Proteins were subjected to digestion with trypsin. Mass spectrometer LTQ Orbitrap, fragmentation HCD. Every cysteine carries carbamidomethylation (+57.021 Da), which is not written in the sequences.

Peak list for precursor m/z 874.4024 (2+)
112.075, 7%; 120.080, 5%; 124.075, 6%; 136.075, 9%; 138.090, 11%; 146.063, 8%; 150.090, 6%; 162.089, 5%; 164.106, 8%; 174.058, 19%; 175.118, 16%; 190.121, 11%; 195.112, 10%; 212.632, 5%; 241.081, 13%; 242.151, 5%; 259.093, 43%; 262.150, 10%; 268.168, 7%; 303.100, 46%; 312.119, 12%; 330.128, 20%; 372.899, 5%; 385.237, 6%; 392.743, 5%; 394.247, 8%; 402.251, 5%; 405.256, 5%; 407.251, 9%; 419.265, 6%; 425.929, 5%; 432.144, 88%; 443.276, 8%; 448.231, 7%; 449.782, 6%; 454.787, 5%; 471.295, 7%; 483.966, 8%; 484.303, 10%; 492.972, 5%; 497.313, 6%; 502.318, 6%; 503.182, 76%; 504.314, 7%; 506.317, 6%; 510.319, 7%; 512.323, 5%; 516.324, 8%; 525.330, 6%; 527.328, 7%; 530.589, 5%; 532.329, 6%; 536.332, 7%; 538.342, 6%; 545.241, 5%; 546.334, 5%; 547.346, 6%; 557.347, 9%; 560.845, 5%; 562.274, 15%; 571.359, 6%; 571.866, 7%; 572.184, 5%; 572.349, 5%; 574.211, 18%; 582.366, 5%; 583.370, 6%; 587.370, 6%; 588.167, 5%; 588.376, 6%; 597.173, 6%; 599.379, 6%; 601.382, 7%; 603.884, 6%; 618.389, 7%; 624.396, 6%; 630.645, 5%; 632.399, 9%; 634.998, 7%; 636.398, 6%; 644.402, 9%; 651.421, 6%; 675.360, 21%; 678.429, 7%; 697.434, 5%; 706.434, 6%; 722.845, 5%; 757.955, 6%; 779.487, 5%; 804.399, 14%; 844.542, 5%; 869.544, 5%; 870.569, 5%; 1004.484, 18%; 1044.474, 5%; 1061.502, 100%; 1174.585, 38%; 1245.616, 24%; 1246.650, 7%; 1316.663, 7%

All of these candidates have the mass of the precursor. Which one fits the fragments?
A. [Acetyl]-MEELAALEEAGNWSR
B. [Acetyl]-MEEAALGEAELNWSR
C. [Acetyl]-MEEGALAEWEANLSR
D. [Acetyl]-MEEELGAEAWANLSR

Answer: B ([Acetyl]-MEEAALGEAELNWSR). How many b and y ions match? 9 for A, 16 for B, 7 for C and 6 for D.

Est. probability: 99%
Peak labels: 146.063 is a1, 174.058 is b1, 175.118 is y1, 241.081 is internal EE-H2O, 242.151 is internal ALG, 259.093 is internal EE, 262.150 is y2, 303.100 is b2, 312.119 is internal EEA-H2O, 330.128 is internal EEA, 432.144 is b3, 448.231 is y3, 503.182 is b4, 545.241 is y4-NH3, 562.274 is y4, 574.211 is b5, 675.360 is y5, 804.399 is y6, 1004.484 is y8, 1044.474 is y9-NH3, 1061.502 is y9, 1174.585 is y10, 1245.616 is y11, 1316.663 is y12